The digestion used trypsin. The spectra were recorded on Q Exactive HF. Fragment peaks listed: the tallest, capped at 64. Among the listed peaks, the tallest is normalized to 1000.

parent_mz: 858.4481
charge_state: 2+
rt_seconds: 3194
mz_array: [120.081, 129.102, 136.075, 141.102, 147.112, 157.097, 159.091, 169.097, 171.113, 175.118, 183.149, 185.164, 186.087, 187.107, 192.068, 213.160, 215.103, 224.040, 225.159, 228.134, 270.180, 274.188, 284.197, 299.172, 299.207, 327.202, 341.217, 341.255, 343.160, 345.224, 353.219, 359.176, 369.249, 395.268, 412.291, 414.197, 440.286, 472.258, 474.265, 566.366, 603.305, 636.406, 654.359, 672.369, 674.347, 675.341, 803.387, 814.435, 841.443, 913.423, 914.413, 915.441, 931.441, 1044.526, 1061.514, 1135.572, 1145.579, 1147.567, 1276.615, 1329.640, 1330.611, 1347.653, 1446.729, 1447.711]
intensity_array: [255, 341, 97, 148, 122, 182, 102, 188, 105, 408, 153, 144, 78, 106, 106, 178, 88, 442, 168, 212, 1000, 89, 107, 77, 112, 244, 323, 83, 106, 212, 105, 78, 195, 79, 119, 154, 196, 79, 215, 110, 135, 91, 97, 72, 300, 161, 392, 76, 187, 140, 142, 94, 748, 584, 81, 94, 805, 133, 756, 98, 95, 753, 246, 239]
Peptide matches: {"GVIVAMTLQEAEEAVR": "90%"}
Monoisotopic mass: 1714.8924 Da
Share of listed intensity explained: 65%
Bond coverage: 14 of 15
Order not fixed by the main ion series: G1-V2
Matched peaks:
175.118: y1
274.188: y2
345.224: y3
474.265: y4
603.305: y5
674.347: y6
803.387: y7
931.441: y8
1044.526: y9
1145.579: y10
1276.615: y11
1347.653: y12
1446.729: y13
157.097: b2
270.180: b3
369.249: b4
440.286: b5
672.369: b7
913.423: y8-H2O
914.413: y8-NH3
1329.640: y12-H2O
1330.611: y12-NH3
654.359: b7-H2O
129.102: a2
341.255: a4
412.291: a5
171.113: VA internal
185.164: VI-CO internal
213.160: VI internal
284.197: IVA internal